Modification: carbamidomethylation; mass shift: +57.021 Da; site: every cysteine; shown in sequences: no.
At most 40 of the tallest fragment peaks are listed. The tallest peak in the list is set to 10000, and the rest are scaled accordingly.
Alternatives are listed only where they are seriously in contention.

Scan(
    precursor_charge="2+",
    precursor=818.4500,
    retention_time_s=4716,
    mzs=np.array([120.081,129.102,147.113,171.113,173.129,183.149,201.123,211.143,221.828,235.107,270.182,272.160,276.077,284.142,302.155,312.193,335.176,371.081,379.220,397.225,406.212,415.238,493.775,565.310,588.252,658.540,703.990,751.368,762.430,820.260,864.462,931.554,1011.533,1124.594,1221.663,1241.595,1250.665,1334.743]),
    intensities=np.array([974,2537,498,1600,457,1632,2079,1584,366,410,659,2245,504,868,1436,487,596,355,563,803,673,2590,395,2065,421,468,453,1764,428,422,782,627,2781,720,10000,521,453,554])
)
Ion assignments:
120.081	immonium F
183.149	internal-LP-CO
211.143	internal-LP
284.142	b2-H2O
302.155	b2
397.225	b3-H2O
415.238	b3
565.310	y5
751.368	y7
864.462	y8
1011.533	y9
1124.594	y10
1221.663	y11
1334.743	y12
Sequence: [+42.0106]-MKLPIFIADAFTAR
Confidence in the match: confident
Mods: acetylation on the N-terminus; Protein match: Phenazine biosynthesis-like domain-containing protein (PBLD, P30039); Location: 1-14; Observed mass: 1634.885 Da; Order not shown by the fragments: M1-K2, A8-D9, A10-R14

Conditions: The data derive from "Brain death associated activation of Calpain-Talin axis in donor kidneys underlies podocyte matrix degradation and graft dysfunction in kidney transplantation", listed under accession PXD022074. Source species: Homo sapiens. Sample details: run type: fraction series; material: kidney cortex biopsy, pooled; fraction: gel slice 17. Enzyme: trypsin. Spectrometer: Q Exactive HF.